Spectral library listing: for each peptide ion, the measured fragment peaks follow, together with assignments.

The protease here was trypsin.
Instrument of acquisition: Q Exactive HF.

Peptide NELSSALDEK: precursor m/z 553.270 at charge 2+
120.081	122	?
127.086	96	?
129.066	89	?
129.103	999	y1-H2O
130.050	108	?
130.086	115	y1-NH3
136.076	351	?
141.102	60	?
142.338	42	?
143.117	56	?
147.076	168	?
147.113	171	y1
155.081	145	?
157.061	200	?
159.077	65	?
159.113	249	?
167.083	50	?
169.097	76	?
171.076	101	?
171.113	50	?
173.092	80	?
173.128	184	?
175.119	87	?
181.061	155	?
183.114	64	?
183.149	115	?
185.056	152	?
185.092	47	?
186.124	73	?
187.107	87	?
189.088	59	?
199.071	249	?
199.107	50	?
200.140	84	?
201.124	128	?
215.139	47	?
215.711	122	?
216.098	522	a2
222.562	49	?
226.082	253	b2-H2O
226.120	75	?
226.154	51	?
227.103	104	?
228.099	130	internal SSA-H2O
229.119	65	?
240.135	76	?
244.094	403	b2
244.125	232	?
244.165	184	?
246.109	85	internal SSA
252.136	52	?
258.145	309	y2-H2O
270.145	58	?
276.156	299	y2
298.140	60	?
300.154	69	internal ALD
301.151	119	?
315.129	58	?
340.152	87	b3-NH3
341.182	69	?
357.177	102	b3
358.165	60	?
359.192	94	internal LSSA
369.173	57	?
387.183	63	?
388.750	41	?
391.181	270	y3
474.222	54	?
498.222	58	?
504.264	177	y4
575.304	105	y5
662.332	157	y6
749.367	347	y7
862.447	175	y8
863.462	59	?
How sure: 99%

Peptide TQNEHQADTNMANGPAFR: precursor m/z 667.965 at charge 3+
120.081	115	imm F
127.086	44	internal GP-CO
129.066	49	?
129.102	551	?
130.086	59	?
136.075	259	?
141.102	209	internal PA-CO
145.098	43	?
147.112	83	?
155.081	82	internal GP
156.076	49	?
157.133	92	?
158.092	66	y1-NH3
169.096	191	internal PA
169.133	79	?
173.092	54	?
173.129	105	?
175.089	63	?
175.118	400	y1
183.112	49	?
185.090	44	?
187.070	72	internal AD
187.108	47	?
187.144	58	?
195.076	110	?
197.127	74	?
199.071	52	internal DT-H2O
199.107	42	?
201.123	93	?
212.103	75	b2-H2O
216.097	128	internal TN
217.081	68	internal DT
221.102	54	?
225.096	44	?
226.081	46	internal NE-H2O
226.118	77	internal GPA
226.153	49	?
229.118	46	?
230.113	248	b2
240.134	182	?
244.092	56	internal NE
245.642	50	y4^2+
246.089	46	internal NM
249.098	81	?
249.160	141	?
252.099	62	?
258.143	46	?
266.123	89	internal HQ
270.145	46	?
277.155	43	?
305.161	81	y2-NH3
316.166	59	internal PAF
322.186	137	y2
323.136	54	?
381.145	57	?
393.224	72	y3
425.190	43	?
444.247	51	?
452.187	57	internal HQAD
459.229	43	?
460.250	90	?
473.253	73	y4-NH3
490.275	234	y4
509.209	99	internal QNEH
515.274	45	?
530.270	106	y5-NH3
547.297	529	y5
553.222	56	?
582.260	55	a5
610.256	125	b5
620.240	51	?
626.310	42	?
627.284	67	?
644.313	228	y6-NH3
661.340	999	y6
672.313	42	?
689.400	56	?
695.271	107	?
715.354	178	y7-NH3
732.376	725	y7
738.316	122	b6
742.353	48	?
778.315	56	?
809.356	134	b7
832.397	55	?
846.389	49	y8-NH3
863.415	191	y8
866.393	49	?
873.405	42	?
887.495	178	?
910.357	80	?
916.438	51	?
924.378	147	b8
952.433	46	?
977.452	89	y9
1007.406	48	b9-H2O
1025.416	67	b9
1117.576	49	?
1122.439	50	b10-NH3
1139.459	166	b10
How sure: 99%